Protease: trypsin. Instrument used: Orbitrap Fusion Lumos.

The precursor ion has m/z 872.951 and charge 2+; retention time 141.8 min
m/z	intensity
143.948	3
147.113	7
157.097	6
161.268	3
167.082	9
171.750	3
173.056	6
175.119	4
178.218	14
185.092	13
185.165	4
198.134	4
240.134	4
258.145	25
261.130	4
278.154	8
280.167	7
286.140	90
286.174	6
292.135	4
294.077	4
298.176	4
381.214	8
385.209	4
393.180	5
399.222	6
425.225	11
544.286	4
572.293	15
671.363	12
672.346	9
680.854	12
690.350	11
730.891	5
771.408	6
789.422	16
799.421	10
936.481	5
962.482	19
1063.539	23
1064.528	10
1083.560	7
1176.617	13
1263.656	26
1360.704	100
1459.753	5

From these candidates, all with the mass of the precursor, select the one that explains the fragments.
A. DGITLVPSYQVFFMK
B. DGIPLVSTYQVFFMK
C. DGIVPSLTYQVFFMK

C. Matches among the b and y ions: 10 for A, 11 for B and 16 for C.

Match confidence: 99%
Marked peaks: y11 at 1360.704, b3 at 286.140, y10 at 1263.656, a3 at 258.145, y8 at 1063.539, y7 at 962.482, y4 at 572.293, y9 at 1176.617, internal-PS at 185.092, y11(2+) at 680.854, y5 at 671.363, internal-PSLTYQ at 690.350, y3 at 425.225, y6 at 799.421, y11-NH3(2+) at 672.346, internal-PS-H2O at 167.082, y2 at 278.154, internal-PSL-H2O at 280.167, y1 at 147.113, internal-PS-CO at 157.097, b2 at 173.056, internal-PSLT at 399.222, internal-TYQ at 393.180, y12 at 1459.753, internal-PSL at 298.176, b4 at 385.209, y2-NH3 at 261.130